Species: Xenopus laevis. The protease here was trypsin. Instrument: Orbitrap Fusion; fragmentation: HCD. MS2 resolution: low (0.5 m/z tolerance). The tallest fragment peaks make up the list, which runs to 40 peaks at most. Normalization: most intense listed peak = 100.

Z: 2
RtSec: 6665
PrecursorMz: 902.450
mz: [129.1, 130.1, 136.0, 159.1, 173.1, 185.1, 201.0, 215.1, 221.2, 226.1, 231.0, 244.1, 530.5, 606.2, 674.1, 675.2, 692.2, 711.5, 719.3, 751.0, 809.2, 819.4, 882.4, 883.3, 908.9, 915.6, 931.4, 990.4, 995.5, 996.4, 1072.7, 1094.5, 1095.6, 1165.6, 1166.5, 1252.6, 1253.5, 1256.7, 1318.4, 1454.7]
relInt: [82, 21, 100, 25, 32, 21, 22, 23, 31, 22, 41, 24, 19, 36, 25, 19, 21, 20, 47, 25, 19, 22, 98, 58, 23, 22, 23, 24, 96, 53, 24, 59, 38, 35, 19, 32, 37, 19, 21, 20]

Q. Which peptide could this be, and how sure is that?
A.
  FTTSDSAVIYITCNLR - 99%

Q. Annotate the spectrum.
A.
y5 606.2
y6 719.3
y7 882.4
y8 995.5
y9 1094.5
y10 1165.6
y11 1252.6
y13 1454.7
b8 809.2
b2-H2O 231.0
b7-H2O 692.2
a2 221.2
Y immonium 136.0
y7+i 883.3
y8+i 996.4
y9+i 1095.6
y10+i 1166.5